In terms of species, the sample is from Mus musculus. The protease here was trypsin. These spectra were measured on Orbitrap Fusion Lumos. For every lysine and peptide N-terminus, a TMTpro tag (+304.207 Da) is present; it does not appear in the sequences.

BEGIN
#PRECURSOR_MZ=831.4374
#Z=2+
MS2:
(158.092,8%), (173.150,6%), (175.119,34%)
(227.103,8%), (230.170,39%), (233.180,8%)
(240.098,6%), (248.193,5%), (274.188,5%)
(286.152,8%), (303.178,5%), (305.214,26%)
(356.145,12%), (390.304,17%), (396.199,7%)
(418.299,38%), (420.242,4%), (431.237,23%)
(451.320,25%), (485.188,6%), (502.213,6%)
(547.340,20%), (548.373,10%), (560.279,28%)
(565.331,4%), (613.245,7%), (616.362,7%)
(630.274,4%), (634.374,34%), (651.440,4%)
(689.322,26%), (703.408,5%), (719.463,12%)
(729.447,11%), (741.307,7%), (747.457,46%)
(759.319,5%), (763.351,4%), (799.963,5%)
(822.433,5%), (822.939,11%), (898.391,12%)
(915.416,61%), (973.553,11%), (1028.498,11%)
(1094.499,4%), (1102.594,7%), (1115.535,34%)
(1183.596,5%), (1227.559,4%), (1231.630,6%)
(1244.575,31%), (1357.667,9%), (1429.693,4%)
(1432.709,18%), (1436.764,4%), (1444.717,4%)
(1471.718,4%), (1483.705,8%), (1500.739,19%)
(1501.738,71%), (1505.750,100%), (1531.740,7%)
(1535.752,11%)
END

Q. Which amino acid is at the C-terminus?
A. R, that is, arginine.

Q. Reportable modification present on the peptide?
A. Nope.

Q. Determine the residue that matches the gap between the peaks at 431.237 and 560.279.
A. Peak-to-peak difference 129.042; matches glutamate (E), residue mass 129.043.

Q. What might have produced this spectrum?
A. LESLPEEEQQR - confident, 99%

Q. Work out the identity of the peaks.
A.
175.119  y1 +R
303.178  y2 +Q
431.237  y3 +Q
560.279  y4 +E
689.322  y5 +E
915.416  y7 +PE
1028.498  y8 +L
1115.535  y9 +S
1244.575  y10 +E
418.299  b1 +L
547.340  b2 +E
634.374  b3 +S
747.457  b4 +L
973.553  b6 +PE
1102.594  b7 +E
1231.630  b8 +E
158.092  y1-NH3
286.152  y2-NH3
898.391  y7-NH3
1227.559  y10-NH3
616.362  b3-H2O
729.447  b4-H2O
390.304  a1
719.463  a4
822.433  prec-H2O 2+
227.103  internal PE
356.145  internal PEE
485.188  internal PEEE
613.245  internal PEEEQ
741.307  internal PEEEQQ
305.214  whole tag